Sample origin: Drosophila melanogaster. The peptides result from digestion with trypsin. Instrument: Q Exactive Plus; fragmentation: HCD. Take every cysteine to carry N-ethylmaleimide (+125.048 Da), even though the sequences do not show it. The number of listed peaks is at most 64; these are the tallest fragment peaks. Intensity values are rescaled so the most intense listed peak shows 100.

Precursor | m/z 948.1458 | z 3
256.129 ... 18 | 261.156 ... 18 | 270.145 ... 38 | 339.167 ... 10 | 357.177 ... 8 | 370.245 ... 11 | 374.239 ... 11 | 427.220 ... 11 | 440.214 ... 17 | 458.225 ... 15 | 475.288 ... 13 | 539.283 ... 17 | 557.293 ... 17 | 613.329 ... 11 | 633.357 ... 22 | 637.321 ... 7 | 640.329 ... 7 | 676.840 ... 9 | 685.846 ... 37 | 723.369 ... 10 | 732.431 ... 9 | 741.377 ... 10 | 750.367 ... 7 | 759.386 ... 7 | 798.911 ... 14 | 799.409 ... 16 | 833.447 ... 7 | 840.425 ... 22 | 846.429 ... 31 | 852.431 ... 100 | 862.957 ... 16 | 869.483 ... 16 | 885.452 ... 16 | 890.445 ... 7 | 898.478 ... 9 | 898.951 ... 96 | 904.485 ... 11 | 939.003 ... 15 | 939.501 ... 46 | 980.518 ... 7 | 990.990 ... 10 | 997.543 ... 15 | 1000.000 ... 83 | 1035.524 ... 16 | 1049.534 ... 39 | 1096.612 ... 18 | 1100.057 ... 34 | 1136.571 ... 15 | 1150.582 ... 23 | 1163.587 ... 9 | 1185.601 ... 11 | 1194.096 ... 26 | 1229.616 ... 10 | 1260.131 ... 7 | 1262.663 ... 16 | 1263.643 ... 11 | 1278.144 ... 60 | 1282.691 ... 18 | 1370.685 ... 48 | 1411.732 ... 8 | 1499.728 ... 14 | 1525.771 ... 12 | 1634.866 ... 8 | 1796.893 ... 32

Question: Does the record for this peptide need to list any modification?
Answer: No, nothing to report.

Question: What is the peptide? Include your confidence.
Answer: STVPASTTVTTPSIEPHTMATTASNLAR
ID confidence: 0.99

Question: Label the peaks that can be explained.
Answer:
833.447	y8
904.485	y9
1035.524	y10
1136.571	y11
637.321	y12++
1370.685	y13
685.846	y13++
1499.728	y14
750.367	y14++
1796.893	y17
898.951	y17++
1000.000	y19++
1049.534	y20++
1100.057	y21++
1150.582	y22++
1194.096	y23++
1229.616	y24++
1278.144	y25++
852.431	y25+++
885.452	y26+++
676.840	y13-H2O++
890.445	y17-NH3++
990.990	y19-H2O++
270.145	b3-H2O
256.129	internal PAS
357.177	internal PAST
427.220	internal PSIE
458.225	internal PASTT
557.293	internal PASTTV
Likely co-fragmented peptide: GLKANEWVQHVSATLGGK, 2+, precursor 948.01. Ions: y3 261.156, b4 370.245, y4 374.239, y5 475.288, b6 613.329, y7 633.357, b7 799.409, y9 869.483, b8 898.478, y10 997.543, y11 1096.612, b11 1262.663, y12 1282.691, y13 1411.732, y14 1525.771, b15 1634.866